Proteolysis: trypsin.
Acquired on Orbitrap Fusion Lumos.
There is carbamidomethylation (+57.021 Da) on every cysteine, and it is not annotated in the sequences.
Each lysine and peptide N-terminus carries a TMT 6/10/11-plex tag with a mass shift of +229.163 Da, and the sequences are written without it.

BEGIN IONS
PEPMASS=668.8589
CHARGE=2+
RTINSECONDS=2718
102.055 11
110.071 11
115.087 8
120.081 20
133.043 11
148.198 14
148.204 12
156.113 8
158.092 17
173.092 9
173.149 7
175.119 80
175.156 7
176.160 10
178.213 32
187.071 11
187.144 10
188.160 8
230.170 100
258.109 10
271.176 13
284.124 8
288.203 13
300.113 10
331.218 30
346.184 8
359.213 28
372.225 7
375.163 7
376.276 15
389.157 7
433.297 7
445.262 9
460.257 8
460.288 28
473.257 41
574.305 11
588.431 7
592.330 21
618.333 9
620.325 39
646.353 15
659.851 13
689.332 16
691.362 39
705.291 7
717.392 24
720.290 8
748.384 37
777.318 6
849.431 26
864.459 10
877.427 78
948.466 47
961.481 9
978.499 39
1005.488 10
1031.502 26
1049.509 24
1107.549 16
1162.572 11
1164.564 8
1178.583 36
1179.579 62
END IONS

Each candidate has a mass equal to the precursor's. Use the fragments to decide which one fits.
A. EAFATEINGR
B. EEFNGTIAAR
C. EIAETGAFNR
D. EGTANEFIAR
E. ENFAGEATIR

E
b and y ion matches: 5 for A, 4 for B, 4 for C, 4 for D and 15 for E.

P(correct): 99%
Peaks accounted for: 175.119 -> y(1), 288.203 -> y(2), 460.288 -> y(4), 646.353 -> y(6), 717.392 -> y(7), 864.459 -> y(8), 978.499 -> y(9), 359.213 -> b(1), 473.257 -> b(2), 620.325 -> b(3), 691.362 -> b(4), 748.384 -> b(5), 877.427 -> b(6), 948.466 -> b(7), 1049.509 -> b(8), 158.092 -> y(1)-NH3, 271.176 -> y(2)-NH3, 372.225 -> y(3)-NH3, 961.481 -> y(9)-NH3, 1031.502 -> b(8)-H2O, 331.218 -> a(1), 445.262 -> a(2), 592.330 -> a(3), 849.431 -> a(6), 659.851 -> parent-H2O++, 173.092 -> int. AT, 187.071 -> int. GE, 258.109 -> int. AGE, 102.055 -> immonium E, 120.081 -> immonium F, 230.170 -> whole tag